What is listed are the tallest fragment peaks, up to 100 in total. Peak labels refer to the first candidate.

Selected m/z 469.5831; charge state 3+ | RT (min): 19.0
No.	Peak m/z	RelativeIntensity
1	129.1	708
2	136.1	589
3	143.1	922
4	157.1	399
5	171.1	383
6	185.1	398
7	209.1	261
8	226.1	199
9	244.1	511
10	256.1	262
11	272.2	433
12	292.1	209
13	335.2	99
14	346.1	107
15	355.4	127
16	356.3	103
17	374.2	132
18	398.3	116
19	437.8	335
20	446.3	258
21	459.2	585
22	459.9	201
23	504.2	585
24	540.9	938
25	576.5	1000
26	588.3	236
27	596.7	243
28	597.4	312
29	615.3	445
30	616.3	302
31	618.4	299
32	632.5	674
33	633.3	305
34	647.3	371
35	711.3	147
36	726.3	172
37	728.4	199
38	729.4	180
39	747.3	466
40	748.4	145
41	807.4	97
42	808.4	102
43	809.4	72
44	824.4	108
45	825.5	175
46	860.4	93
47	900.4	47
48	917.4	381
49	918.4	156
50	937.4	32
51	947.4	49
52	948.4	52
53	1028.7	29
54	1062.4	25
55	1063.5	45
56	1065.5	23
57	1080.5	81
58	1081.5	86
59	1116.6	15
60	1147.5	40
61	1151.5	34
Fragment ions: 346.1 y3 +GNR; 504.2 y5 +GT; 747.3 y7 +DK; 374.2 y7++; 860.4 y8 +L; 917.4 y9 +G; 459.2 y9++; 1080.5 y10 +Y; 540.9 y10++; 1151.5 y11 +A; 576.5 y11++; 446.3 y13+++ +AL; 143.1 b2 +AA; 256.1 b3 +L; 157.1 y1-H2O; 615.3 y6-NH3; 900.4 y9-NH3; 1062.4 y10-H2O; 1063.5 y10-NH3; 136.1 immonium Y; 748.4 y7 isotope; 918.4 y9 isotope
Hits:
#1 AALAYGLDKGTGNR (near certain)
PTMs: none; Chemical formula: C60H99N19O20; Theoretical neutral mass: 1405.7314 Da; Error: -2.8 ppm; Explained intensity: 48%; Cleavages seen: 9 of 13; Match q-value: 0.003; Specificity: one end was not made by the enzyme

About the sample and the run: Cleavage enzyme: trypsin. Data were collected with HCD fragmentation on Orbitrap Fusion. The fragment scans are low resolution (about ±0.5 m/z).